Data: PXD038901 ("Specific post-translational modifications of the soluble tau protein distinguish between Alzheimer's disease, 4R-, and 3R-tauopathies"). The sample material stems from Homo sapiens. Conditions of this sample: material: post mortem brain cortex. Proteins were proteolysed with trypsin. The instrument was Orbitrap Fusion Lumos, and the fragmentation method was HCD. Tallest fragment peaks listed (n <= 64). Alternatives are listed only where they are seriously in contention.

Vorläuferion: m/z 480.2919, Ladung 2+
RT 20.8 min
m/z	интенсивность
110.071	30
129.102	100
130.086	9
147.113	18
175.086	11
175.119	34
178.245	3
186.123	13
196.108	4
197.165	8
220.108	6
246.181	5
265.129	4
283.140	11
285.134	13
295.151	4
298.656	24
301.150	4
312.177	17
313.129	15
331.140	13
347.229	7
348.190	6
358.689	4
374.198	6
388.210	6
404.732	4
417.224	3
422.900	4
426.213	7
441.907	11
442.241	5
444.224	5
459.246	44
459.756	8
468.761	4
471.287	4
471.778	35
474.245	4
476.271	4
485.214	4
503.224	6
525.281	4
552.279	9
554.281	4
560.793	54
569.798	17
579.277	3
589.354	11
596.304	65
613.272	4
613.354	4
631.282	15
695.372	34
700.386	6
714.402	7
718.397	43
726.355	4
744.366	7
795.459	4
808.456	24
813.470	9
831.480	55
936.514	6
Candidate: KLELETVK
Reliability: 99%
Modifications: none
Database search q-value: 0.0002
Peak identities: 147.113 (y1), 246.181 (y2), 347.229 (y3), 476.271 (y4), 589.354 (y5), 718.397 (y6), 831.480 (y7), 613.354 (b5), 714.402 (b6), 813.470 (b7), 129.102 (y1-H2O), 130.086 (y1-NH3), 459.246 (y4-NH3), 700.386 (y6-H2O), 795.459 (b7-H2O), 471.287 (precursor-H2O^2+), 471.778 (precursor-NH3^2+)